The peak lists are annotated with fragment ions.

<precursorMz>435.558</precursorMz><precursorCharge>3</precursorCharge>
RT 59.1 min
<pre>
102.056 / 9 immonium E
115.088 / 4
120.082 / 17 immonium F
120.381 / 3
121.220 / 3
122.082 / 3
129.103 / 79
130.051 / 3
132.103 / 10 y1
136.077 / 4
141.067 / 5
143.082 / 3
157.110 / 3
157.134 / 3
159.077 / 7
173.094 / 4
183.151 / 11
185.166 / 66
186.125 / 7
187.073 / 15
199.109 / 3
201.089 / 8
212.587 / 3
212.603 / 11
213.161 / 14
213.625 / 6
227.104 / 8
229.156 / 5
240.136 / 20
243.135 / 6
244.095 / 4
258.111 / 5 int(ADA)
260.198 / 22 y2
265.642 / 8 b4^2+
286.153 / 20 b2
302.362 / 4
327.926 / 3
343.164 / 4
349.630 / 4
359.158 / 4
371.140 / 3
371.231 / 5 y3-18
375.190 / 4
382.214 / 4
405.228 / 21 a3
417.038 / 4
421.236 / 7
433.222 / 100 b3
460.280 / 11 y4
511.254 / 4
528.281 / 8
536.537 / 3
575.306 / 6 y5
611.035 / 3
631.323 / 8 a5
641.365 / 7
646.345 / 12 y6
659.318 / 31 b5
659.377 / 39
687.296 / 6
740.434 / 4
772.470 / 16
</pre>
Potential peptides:
  REFPEADAEKL (99%)
Molecular formula: C57H89N15O20 | Matched intensity: 39% | Bond coverage: 8 of 10 | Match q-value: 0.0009 | Species: Homo sapiens | Observed mass: 1303.652 Da | Order not shown by the fragments: R1-E2, A8-E9

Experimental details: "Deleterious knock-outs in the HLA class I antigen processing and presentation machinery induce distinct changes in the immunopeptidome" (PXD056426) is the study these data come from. Sample species: Homo sapiens. Sample details: strain: HAP1; material: cultured cells; extract: HLA class I immunopeptides (W6/32 immunoprecipitation). Protease: none. Instrument: Q Exactive HF, HCD.